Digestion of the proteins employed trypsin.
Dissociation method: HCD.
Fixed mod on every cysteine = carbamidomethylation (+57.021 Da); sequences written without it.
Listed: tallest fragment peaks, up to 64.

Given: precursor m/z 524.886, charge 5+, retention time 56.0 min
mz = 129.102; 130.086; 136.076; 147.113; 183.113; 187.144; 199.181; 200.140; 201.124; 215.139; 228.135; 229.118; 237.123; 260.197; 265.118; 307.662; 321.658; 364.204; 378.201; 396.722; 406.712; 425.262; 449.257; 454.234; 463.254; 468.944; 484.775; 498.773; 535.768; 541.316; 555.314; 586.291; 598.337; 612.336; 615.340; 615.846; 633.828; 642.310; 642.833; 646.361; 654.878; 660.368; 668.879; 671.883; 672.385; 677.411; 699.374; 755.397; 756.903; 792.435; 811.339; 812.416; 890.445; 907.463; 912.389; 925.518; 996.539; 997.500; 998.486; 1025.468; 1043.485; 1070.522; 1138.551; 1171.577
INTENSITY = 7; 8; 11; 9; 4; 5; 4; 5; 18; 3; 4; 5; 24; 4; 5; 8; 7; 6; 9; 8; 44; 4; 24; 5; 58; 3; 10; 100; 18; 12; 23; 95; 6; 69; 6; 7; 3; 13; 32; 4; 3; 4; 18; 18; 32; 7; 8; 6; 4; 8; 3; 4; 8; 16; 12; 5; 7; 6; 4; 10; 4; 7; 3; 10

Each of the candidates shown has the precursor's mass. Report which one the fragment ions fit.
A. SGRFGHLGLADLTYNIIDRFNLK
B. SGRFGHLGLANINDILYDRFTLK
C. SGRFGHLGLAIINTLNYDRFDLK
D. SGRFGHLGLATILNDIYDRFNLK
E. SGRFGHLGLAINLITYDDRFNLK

E. The b and y ions that match come to 16 for A, 15 for B, 18 for C, 16 for D and 26 for E.

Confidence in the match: 0.99
Annotated peaks: 147.113 (y1), 260.197 (y2), 677.411 (y5), 792.435 (y6), 396.722 (y6++), 907.463 (y7), 454.234 (y7++), 1070.522 (y8), 535.768 (y8++), 1171.577 (y9), 586.291 (y9++), 642.833 (y10++), 699.374 (y11++), 660.368 (y17+++), 642.310 (b6), 321.658 (b6++), 755.397 (b7), 378.201 (b7++), 812.416 (b8), 406.712 (b8++), 463.254 (b9++), 996.539 (b10), 498.773 (b10++), 555.314 (b11++), 612.336 (b12++), 668.879 (b13++), 129.102 (y1-H2O), 130.086 (y1-NH3), 890.445 (y7-NH3), 633.828 (y10-H2O++), 187.144 (int. IT-CO), 200.140 (int. IN-CO), 215.139 (int. IT), 228.135 (int. IN), 237.123 (int. TY-CO), 265.118 (int. TY), 136.076 (Imm-Y)